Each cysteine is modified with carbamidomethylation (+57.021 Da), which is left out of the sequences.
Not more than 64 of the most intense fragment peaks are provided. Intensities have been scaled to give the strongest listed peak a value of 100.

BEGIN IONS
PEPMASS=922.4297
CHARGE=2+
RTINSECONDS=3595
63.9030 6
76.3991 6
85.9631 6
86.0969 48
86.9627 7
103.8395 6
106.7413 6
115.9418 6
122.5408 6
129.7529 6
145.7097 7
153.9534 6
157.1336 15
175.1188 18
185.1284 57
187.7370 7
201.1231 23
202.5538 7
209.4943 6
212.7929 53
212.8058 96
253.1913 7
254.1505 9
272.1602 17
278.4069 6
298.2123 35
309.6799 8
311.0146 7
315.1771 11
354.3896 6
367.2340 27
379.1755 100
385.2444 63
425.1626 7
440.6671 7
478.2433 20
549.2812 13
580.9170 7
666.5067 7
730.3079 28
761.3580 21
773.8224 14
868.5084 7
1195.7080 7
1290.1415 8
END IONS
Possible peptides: {"IALSPEEDNNPDAVGM(ox)R": "99%"}
Modified residues: oxidation on M16 | Chemical formula: C75H122N22O30S | Monoisotopic mass: 1842.8418 Da | Error: +1.7 ppm | Intensity explained: 62% | Bond coverage: 8 of 16 | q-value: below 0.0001 | Protein match: O-methyltransferase (CNAG_04195, J9VR65) | Location: 250-266 | Organism: Cryptococcus neoformans
Fragment matches: y(1) +R at 175.1188; y(3) +GM(ox) at 379.1755; y(4) +V at 478.2433; y(5) +A at 549.2812; y(7) +PD at 761.3580; y(13)++ at 730.3079; y(14)++ +S at 773.8224; b(2) +IA at 185.1284; b(3) +L at 298.2123; b(4) +S at 385.2444; y(3)-CH4SO at 315.1771; b(4)-H2O at 367.2340; a(2) at 157.1336; int. LS at 201.1231; int. ALS-H2O at 254.1505; int. ALS at 272.1602; imm. L/I at 86.0969

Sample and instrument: Sample species: Cryptococcus neoformans VNI. Recorded for this sample: strain: clinical isolate 2807 (VNI); material: cytoplasmic protein extract of yeast cells; medium: minimal medium. The proteins had been digested by trypsin. Mass spectrometer: Q Exactive HF.